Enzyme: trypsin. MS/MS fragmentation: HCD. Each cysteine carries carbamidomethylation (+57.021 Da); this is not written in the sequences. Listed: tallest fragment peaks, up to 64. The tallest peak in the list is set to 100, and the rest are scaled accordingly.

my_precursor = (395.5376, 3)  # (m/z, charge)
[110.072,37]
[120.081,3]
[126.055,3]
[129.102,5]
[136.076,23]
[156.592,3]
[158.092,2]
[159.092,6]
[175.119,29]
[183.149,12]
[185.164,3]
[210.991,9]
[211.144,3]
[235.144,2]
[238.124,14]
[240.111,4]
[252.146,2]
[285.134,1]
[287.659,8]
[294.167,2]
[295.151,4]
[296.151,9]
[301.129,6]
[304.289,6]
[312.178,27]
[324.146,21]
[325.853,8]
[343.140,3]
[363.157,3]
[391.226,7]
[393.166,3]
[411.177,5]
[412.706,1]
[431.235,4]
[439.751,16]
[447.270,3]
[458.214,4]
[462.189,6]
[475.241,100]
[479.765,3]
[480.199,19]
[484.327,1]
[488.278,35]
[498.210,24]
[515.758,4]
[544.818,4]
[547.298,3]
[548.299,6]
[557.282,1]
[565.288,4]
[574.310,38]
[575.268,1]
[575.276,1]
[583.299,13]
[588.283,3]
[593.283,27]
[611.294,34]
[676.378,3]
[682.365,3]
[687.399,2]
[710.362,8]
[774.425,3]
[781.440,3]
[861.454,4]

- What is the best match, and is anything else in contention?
  HWSSLVYHR
How sure: 0.99

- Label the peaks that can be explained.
  175.12 = y1 +R; 312.18 = y2 +H; 156.59 = y2^2; 475.24 = y3 +Y; 238.12 = y3^2; 574.31 = y4 +V; 287.66 = y4^2; 687.40 = y5 +L; 774.43 = y6 +S; 861.45 = y7 +S; 431.24 = y7^2; 324.15 = b2 +HW; 411.18 = b3 +S; 498.21 = b4 +S; 611.29 = b5 +L; 710.36 = b6 +V; 158.09 = y1-NH3; 294.17 = y2-H2O; 295.15 = y2-NH3; 458.21 = y3-NH3; 557.28 = y4-NH3; 515.76 = y8-NH3^2; 393.17 = b3-H2O; 480.20 = b4-H2O; 593.28 = b5-H2O; 296.15 = a2; 583.30 = a5; 682.37 = a6; 301.13 = YH internal; 110.07 = imm(H); 136.08 = imm(Y); 159.09 = imm(W)

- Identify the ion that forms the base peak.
  m/z 475.241 is due to y3, that is, the last 3 residues (YHR), charge 1+.

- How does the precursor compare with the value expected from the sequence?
  Error in ppm: +1.9 (calculated m/z 395.5368).